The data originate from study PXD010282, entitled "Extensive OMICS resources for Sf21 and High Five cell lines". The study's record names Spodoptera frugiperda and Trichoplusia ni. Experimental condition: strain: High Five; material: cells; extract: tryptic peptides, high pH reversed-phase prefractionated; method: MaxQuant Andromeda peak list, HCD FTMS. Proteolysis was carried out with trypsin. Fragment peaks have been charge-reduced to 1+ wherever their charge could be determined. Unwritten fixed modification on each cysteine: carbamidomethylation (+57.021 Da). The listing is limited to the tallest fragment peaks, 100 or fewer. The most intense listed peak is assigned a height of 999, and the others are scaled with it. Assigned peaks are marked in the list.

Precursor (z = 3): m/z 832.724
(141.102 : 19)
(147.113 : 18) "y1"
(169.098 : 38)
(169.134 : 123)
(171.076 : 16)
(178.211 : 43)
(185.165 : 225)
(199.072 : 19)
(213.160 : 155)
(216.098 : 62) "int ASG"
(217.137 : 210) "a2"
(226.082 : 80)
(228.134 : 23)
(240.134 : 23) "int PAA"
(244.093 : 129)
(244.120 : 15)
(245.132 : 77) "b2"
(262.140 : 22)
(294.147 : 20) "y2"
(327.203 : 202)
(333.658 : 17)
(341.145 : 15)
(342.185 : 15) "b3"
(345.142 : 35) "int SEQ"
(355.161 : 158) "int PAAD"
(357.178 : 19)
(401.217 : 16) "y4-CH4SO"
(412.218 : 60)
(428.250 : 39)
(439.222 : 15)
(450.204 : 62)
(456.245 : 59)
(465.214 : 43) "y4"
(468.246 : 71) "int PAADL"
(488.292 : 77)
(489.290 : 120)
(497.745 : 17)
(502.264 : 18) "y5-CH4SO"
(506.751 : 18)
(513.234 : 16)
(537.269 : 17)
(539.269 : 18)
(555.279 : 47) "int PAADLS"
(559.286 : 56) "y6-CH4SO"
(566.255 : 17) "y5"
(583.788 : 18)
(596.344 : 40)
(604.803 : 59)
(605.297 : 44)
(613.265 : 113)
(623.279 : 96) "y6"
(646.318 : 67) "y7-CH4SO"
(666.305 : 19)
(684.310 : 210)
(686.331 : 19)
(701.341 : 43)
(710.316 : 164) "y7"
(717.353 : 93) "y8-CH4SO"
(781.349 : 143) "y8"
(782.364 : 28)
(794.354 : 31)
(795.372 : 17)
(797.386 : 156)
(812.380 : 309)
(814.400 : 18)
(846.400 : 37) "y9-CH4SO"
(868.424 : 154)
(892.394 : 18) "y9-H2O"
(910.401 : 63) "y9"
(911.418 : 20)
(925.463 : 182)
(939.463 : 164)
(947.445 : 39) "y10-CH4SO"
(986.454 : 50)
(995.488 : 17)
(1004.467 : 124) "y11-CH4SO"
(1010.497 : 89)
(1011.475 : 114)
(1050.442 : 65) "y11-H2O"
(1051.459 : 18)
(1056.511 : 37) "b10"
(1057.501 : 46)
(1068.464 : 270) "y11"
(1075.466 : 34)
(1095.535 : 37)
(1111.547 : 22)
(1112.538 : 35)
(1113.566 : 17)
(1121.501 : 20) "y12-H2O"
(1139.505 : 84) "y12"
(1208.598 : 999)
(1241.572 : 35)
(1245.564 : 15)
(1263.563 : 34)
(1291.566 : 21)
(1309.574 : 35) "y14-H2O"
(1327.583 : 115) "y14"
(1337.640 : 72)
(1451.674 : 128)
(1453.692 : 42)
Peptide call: IMPAADLSEQISTAGTEASGTGNM(ox)K
How sure: 0.99
Modified residues: oxidation on M24; Bond coverage: 14 of 24; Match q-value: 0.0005